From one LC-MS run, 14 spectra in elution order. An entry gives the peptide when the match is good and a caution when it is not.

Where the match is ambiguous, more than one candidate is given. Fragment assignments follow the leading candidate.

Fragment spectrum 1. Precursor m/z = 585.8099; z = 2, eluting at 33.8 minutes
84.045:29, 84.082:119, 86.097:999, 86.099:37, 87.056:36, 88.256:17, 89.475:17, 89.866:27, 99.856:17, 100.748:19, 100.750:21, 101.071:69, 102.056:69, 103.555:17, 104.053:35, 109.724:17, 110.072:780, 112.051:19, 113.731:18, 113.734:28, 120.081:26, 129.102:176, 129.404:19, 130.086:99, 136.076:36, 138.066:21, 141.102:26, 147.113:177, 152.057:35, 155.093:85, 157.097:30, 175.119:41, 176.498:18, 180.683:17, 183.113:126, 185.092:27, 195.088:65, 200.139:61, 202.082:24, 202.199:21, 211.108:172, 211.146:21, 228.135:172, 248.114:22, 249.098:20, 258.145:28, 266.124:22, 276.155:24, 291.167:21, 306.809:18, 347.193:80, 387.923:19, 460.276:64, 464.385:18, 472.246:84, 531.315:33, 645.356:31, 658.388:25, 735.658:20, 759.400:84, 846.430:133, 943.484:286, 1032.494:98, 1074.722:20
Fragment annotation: y1 +K (147.113), y2 +E (276.155), y3 +A (347.193), y4 +L (460.276), y5 +A (531.315), y6 +N (645.356), y7 +N (759.400), y8 +S (846.430), y9 +P (943.484), y9^2+ (472.246), b2 +IN (228.135), y1-18 (129.102), y1-17 (130.086), y2-18 (258.145), b2-17 (211.108), a2 (200.139), internal PS-28 (157.097), internal PS (185.092), internal SN (202.082), immonium E-18 (84.045), immonium K-17 (84.082), immonium L/I (86.097), immonium N (87.056), immonium E (102.056)
Match: INPSNNALAEK (prob. 0.75); else none of these (prob. 0.25)

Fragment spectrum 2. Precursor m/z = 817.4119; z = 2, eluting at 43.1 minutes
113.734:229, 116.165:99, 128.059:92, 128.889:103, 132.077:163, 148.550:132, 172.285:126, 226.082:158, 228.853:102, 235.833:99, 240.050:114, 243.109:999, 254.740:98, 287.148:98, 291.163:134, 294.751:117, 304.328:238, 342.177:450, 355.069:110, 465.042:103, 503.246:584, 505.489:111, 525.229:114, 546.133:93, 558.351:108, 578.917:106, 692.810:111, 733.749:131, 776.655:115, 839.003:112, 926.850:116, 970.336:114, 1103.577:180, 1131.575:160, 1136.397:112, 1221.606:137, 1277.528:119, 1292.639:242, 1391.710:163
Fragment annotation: y5 (525.229), y14 (1292.639), y15 +V (1391.710), b2 +NQ (243.109), b3 +V (342.177), b2-17 (226.082)
Match: NQVTAASAPAVVPSGDK + a sodium ion in place of a proton (+21.982 Da) (site open) (prob. 0.40); else none of these (prob. 0.60)

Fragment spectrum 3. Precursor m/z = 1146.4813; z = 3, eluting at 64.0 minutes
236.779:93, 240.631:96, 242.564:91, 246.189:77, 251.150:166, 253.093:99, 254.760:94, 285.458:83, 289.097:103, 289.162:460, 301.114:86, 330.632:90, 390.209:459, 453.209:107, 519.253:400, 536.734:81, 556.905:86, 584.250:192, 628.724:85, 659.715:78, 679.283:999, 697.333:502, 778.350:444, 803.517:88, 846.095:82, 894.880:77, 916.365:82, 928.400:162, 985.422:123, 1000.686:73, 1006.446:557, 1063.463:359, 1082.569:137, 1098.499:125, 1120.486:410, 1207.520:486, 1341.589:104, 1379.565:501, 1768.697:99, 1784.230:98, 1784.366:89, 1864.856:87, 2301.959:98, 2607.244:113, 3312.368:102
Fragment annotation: y3 +GGR (289.162), y4 +T (390.209), y5 +E (519.253), y6 +C[+57.0215] (679.283), y7 +V (778.350), y9 +PM (1006.446), y10 +G (1063.463), y11 +G (1120.486), y12 +S (1207.520), y14 +GD (1379.565), b2 +IH (251.150), b4 +DS (453.209), b5 +M (584.250), b6 +I (697.333), b8 +C[+57.0215]A (928.400), b9 +G (985.422), b10 +L (1098.499), b12 +DQ (1341.589), internal HD (253.093), internal C[+57.0215]Q (289.097), internal DQG (301.114)
Match: IHDSMIC[+57.0215]AGLDQGGIDSC[+57.0215]QGDSGGPMVC[+57.0215]ETGGR (prob. 0.75); else none of these (prob. 0.25)

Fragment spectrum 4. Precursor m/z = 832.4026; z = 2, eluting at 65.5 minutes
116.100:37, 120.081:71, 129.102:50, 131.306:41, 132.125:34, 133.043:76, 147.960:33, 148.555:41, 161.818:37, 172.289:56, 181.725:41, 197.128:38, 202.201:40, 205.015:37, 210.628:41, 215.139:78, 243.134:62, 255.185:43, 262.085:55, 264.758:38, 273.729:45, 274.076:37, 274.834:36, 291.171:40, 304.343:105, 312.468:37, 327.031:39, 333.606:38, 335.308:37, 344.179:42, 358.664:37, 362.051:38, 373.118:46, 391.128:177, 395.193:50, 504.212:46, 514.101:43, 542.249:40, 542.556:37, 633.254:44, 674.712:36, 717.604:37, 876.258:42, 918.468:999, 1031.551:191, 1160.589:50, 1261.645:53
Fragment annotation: y8 (918.468), y9 +L (1031.551), y10 +E (1160.589), y11 +T (1261.645), b2 +LE (243.134), b4 +C[+57.0215]T (504.212), b5 +E (633.254), a2 (215.139), internal C[+57.0215]T (262.085), internal TEL (344.179), internal EC[+57.0215]T-18 (373.118), internal EC[+57.0215]T (391.128), immonium C(cam) (133.043)
Match: LEC[+57.0215]TELPPYSDAIR (prob. 0.80); else none of these (prob. 0.20)

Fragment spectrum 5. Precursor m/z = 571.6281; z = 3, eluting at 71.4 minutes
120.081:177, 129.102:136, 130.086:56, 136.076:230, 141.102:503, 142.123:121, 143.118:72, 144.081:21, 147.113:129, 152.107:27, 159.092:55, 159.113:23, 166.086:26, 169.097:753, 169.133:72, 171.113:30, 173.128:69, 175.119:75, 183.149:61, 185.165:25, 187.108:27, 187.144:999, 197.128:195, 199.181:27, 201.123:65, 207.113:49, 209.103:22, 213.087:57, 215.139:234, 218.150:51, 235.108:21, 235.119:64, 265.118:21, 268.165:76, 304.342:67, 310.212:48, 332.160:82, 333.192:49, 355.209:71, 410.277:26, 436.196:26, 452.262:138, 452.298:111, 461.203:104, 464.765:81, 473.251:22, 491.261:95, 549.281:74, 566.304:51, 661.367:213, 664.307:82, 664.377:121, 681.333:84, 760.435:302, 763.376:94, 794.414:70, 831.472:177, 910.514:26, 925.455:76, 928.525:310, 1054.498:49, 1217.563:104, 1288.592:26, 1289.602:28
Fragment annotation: y1 +K (147.113), y2 +A (218.150), y3 +H (355.209), y4 +P (452.262), y5 +N (566.304), y6 +D (681.333), y7 +L (794.414), y8 +M (925.455), y9 +E (1054.498), y10 +Y (1217.563), y11 +A (1288.592), b2 +LT (215.139), y1-18 (129.102), y1-17 (130.086), y2-17 (201.123), y5-17 (549.281), y6-17 (664.307), y6-18^2+ (332.160), b2-18 (197.128), b3-18 (310.212), a2 (187.144), internal PAYE (461.203), immonium Y (136.076), y11 isotope (1289.602)
Match: LTIPAYEMLDNPHAK (prob. 0.99)
Elemental formula: C77H121N19O23S
Calculated mass: 1711.8603 Da

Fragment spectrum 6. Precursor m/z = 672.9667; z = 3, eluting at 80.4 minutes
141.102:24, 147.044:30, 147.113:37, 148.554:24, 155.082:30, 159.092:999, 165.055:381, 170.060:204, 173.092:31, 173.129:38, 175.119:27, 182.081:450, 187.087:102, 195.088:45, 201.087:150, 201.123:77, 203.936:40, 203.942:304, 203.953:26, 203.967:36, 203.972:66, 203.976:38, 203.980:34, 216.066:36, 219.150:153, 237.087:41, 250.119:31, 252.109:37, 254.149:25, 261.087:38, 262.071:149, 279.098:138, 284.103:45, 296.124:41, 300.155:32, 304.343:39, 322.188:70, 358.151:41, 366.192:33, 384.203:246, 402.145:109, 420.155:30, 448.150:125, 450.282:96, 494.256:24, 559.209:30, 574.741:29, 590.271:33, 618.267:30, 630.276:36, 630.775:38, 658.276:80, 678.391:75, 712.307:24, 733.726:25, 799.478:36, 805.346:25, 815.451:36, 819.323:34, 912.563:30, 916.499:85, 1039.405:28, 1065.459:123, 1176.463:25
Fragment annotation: y1 +Y (182.081), y2 +N (296.124), b3 +FVH (384.203), b5 +NC[+57.0215] (658.276), b6 +F (805.346), b8 +PY (1065.459), b10^2+ +HG (630.276), y2-17 (279.098), b3-18 (366.192), a2 (219.150), internal HG (195.088), internal HN (252.109), internal YHG (358.151), internal HNC[+57.0215]F (559.209), internal PYHGY (618.267), immonium W (159.092), b10^2+ isotope (630.775)
Match: FVHNC[+57.0215]FPYHGYIWNY (prob. 0.99)
Elemental formula: C99H121N23O22S
Calculated mass: 2015.8777 Da

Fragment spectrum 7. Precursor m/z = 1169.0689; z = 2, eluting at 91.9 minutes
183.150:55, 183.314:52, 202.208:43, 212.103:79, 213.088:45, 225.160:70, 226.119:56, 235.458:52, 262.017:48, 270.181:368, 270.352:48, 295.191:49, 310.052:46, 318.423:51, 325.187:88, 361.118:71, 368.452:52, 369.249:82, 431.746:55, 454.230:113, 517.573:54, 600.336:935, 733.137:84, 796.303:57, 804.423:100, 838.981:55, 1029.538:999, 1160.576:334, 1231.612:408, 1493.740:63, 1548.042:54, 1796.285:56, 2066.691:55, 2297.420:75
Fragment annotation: y5 (600.336), y7 +GF (804.423), y9 +PQ (1029.538), y10 +M (1160.576), y11 +A (1231.612), y13 +YV (1493.740), b3 +GVL (270.181), b4 +V (369.249), internal PN (212.103), internal PQ (226.119), internal PNL (325.187), internal N[+0.9840]NM (361.118), internal PNLE (454.230)
Match: GVLVN[+0.9840]NMDYVAMPQGFPNLEK (prob. 0.45); else GVLVNN[+0.9840]MDYVAMPQGFPNLEK (prob. 0.40)

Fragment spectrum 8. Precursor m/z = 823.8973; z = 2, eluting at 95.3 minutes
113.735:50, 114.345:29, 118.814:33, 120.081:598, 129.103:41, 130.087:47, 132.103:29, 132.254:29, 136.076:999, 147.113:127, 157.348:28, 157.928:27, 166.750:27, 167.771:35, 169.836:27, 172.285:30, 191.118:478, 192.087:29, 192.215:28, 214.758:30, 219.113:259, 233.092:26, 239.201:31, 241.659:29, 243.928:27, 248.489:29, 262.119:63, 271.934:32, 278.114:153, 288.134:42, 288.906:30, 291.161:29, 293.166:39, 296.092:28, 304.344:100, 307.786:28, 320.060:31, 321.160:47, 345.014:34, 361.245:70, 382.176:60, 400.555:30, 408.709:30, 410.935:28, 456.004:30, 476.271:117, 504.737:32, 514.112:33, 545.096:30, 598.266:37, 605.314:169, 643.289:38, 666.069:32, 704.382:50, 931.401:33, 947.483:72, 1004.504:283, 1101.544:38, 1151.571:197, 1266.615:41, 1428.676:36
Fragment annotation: y1 +K (147.113), y3 +TI (361.245), y4 +D (476.271), y5 +E (605.314), y6 +V (704.382), y8 +GW (947.483), y9 +G (1004.504), y10 +F (1151.571), y12 +YN (1428.676), b2 +AF (219.113), b3 +Y (382.176), b5 +NF (643.289), y1-18 (129.103), y1-17 (130.087), a2 (191.118), internal NF (262.119), internal YN (278.114), immonium F (120.081), immonium Y (136.076)
Match: AFYNFGGWVEDTIK (prob. 0.75); else none of these (prob. 0.25)

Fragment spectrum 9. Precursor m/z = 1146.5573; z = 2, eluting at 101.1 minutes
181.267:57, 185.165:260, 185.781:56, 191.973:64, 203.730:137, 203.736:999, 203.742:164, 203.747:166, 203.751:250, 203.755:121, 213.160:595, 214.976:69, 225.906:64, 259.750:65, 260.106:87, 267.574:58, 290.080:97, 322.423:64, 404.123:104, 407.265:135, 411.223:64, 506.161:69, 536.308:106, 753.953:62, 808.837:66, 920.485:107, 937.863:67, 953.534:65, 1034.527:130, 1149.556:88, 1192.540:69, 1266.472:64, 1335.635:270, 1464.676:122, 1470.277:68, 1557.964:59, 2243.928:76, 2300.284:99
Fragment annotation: y3 +FLK (407.265), y4 +E (536.308), y7 +PTW (920.485), y8 +N (1034.527), y9 +D (1149.556), y10 +W (1335.635), y11 +E (1464.676), b2 +VL (213.160), a2 (185.165), internal C[+57.0215]EN (404.123)
Match: VLVC[+57.0215]ENLEWDNPTWEFLK (prob. 0.90)
Elemental formula: C106H154N24O31S
Calculated mass: 2291.0933 Da

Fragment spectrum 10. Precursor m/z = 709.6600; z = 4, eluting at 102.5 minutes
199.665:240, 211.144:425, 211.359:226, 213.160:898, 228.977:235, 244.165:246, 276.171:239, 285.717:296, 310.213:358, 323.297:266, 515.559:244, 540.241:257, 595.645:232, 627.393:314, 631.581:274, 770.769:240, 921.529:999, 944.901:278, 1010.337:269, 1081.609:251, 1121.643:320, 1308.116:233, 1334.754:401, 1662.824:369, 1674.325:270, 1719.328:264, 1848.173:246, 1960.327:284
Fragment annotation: y2 +PK (244.165), y5 +LNR (627.393), y7 +FF (921.529), y9 +TV (1121.643), y12 +GGV (1334.754), b2 +VI (213.160), internal PLV (310.213)
Match: VIFKPLVSEYNPIGGVTVFFLNRPK as its M+1 isotope (prob. 0.85); else none of these (prob. 0.15)
Elemental formula: C137H212N32O33
Calculated mass: 2833.5895 Da

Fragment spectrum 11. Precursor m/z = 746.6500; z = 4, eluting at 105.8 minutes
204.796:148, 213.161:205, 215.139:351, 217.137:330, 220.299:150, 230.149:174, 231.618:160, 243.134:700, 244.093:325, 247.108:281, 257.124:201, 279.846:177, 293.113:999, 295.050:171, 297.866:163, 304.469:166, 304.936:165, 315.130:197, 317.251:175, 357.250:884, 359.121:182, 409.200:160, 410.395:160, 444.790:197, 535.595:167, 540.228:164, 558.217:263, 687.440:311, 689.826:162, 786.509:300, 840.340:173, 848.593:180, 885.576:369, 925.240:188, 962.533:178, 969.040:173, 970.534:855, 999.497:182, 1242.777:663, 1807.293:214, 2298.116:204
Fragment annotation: y3 +PLK (357.250), y6 +TTK (687.440), y7 +V (786.509), y8 +V (885.576), y11 +PFI (1242.777), a2 (217.137), internal AQD (315.130), internal DQD (359.121)
Match: LMYC[+57.0215]LWTTIAQDQDPFIVVTTKPLK as its M+2 isotope (prob. 0.60); else none of these (prob. 0.40)

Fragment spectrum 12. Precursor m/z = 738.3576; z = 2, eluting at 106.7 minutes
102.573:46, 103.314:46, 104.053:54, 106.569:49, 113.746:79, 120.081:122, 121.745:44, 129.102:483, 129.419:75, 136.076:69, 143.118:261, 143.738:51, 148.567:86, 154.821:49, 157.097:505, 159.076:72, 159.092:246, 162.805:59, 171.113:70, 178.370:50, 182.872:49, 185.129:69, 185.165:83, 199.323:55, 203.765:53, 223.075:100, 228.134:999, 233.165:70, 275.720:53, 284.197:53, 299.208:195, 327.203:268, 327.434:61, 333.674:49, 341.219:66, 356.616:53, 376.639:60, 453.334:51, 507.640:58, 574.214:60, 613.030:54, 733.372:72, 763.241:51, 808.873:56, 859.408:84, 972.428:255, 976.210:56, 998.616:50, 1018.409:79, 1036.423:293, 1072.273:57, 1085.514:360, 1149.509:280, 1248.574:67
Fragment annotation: y2 +GM[+15.9949] (223.075), y5 +E[+21.9819]SL (574.214), y9 (1036.423), y10 +I (1149.509), y11 +V (1248.574), b2 +GV (157.097), b3 +A (228.134), b4 +V (327.203), y2-64 (159.076), y9-64 (972.428), y9-18 (1018.409), y10-64 (1085.514), a2 (129.102), a4 (299.208), internal VA-28 (143.118), internal VA (171.113), internal IA (185.129), internal AVI (284.197), immonium M (104.053), immonium Y (136.076)
Match: GVAVIADYLESLGM[+15.9949] and a sodium ion in place of a proton (+21.982 Da), position not fixed by the fragments (prob. 0.40); else none of these (prob. 0.60)

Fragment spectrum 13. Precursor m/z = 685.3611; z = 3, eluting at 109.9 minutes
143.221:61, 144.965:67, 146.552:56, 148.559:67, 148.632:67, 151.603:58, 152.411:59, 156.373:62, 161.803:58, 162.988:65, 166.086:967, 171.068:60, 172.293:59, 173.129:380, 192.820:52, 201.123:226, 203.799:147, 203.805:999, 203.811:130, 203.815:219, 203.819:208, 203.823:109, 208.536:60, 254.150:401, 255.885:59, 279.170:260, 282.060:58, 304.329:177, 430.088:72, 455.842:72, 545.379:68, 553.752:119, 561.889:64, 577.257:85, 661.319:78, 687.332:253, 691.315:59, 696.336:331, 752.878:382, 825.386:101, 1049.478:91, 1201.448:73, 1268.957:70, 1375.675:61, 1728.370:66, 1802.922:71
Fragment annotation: y1 +F (166.086), y2 +I (279.170), b8 (825.386), b10 +SH (1049.478), b11^2+ +G (553.752), b14^2+ +ITA (696.336), b15^2+ +L (752.878), b14-18^2+ (687.332)
Match: GADVNRPDSHGITALLASIF (prob. 0.90)
Elemental formula: C90H144N26O29
Calculated mass: 2053.0593 Da

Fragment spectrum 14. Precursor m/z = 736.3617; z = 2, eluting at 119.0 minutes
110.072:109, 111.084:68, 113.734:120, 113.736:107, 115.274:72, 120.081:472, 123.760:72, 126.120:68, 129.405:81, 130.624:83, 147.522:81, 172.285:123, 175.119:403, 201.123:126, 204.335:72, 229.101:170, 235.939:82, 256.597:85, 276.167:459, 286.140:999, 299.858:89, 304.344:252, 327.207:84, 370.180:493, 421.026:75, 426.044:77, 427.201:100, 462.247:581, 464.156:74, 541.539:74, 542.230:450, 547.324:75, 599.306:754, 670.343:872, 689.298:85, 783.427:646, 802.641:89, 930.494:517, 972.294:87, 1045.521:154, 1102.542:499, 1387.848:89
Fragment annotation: y1 +R (175.119), y2 +T (276.167), y3 +W (462.247), y4 +H (599.306), y5 +A (670.343), y6 +L (783.427), y7 +F (930.494), y8 +D (1045.521), y9 +G (1102.542), b3 +C[+39.9949]LL (370.180), b4 +G (427.201), b5 +D (542.230), b6 +F (689.298), a2 (229.101), internal LGD (286.140), immonium H (110.072), immonium F (120.081)
Match: C[+39.9949]LLGDFLAHWTR (prob. 0.70); else none of these (prob. 0.30)

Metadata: Proteins were proteolysed with trypsin. Spectra were acquired on Q Exactive.